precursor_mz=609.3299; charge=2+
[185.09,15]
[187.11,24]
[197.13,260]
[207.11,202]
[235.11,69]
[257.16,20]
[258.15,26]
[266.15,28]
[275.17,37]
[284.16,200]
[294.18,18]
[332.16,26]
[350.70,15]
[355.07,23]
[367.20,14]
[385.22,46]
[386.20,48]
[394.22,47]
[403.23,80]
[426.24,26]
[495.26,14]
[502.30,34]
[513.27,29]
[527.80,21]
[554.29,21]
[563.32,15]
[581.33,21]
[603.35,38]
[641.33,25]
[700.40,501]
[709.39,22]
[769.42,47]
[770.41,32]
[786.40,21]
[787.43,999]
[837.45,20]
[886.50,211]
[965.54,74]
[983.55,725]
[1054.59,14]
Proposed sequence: YAPVSPTVQQK 99%
Modified residues: none
Elemental formula: C55H88N14O17
Intensity explained: 95%
Backbone bonds with an ion: 9 of 10
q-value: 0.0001
Protein's organism: Saccharomyces cerevisiae
Neutral mass: 1216.645 Da
Residues the ladder does not order: Q10-K11
Marked peaks:
- 185.09: int. SP
- 187.11: int. VS
- 197.13: int. PV
- 207.11: a(2)
- 235.11: b(2)
- 257.16: y(2)-H2O
- 258.15: y(2)-NH3
- 266.15: int. PVS-H2O
- 275.17: y(2)
- 284.16: int. PVS
- 332.16: b(3)
- 350.70: y(6)++
- 385.22: y(7)-H2O++
- 386.20: y(3)-NH3
- 394.22: y(7)++
- 403.23: y(3)
- 426.24: int. PTVQ
- 502.30: y(4)
- 527.80: y(10)++
- 554.29: int. PTVQQ
- 581.33: int. PVSPTV
- 603.35: y(5)
- 700.40: y(6)
- 769.42: y(7)-H2O
- 770.41: y(7)-NH3
- 787.43: y(7)
- 886.50: y(8)
- 965.54: y(9)-H2O
- 983.55: y(9)
- 1054.59: y(10)

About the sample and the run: The biological source of the sample is Saccharomyces cerevisiae. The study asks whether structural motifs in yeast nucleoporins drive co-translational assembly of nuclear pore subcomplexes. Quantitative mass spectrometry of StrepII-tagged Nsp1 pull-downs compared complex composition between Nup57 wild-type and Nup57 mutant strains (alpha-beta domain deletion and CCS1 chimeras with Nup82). Experimental condition: material: affinity pull-down eluate. Digestion: trypsin. Acquisition was done on Orbitrap Fusion Lumos. The software merged each recognised isotope cluster into one peak at charge 1.